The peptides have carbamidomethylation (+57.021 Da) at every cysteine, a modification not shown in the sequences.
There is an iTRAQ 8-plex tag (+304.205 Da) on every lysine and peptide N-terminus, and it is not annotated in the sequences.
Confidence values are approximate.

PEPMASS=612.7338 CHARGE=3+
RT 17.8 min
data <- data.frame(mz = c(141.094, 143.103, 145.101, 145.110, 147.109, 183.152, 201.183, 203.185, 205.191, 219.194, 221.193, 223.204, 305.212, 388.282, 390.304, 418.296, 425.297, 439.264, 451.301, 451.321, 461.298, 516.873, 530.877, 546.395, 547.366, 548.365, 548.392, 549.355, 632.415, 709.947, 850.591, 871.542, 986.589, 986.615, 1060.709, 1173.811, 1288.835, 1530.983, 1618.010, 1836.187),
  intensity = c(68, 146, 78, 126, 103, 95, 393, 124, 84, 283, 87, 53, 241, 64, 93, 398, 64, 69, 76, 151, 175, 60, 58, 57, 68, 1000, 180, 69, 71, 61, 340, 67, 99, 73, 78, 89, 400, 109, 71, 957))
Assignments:
mz,ion
451.321,y1 +K
548.365,y2 +P
986.615,y6
418.296,b1 +I
850.591,b2 +K
530.877,b4 2+ +PI
1173.811,b5 +I
1288.835,b6 +D
871.542,y5-H2O
390.304,a1
305.212,cleaved tag
Putative peptide: IKPIIDPK
ID confidence: high
Modified residues: only the fixed ones | Monoisotopic mass: 1835.2012 Da | Matched intensity: 42% | Bond coverage: 6 of 7 | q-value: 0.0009 | Neutral mass: 1835.180 Da

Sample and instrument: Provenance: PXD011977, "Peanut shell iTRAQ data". Sample organism: Arachis hypogaea. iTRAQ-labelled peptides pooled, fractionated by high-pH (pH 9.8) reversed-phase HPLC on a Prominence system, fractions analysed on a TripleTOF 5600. The sample: run type: fraction series; material: shell; extract: high-pH reversed-phase peptide fraction; itraq channels: mixed treatment conditions. The digest was prepared with trypsin. MS instrument: TripleTOF 5600.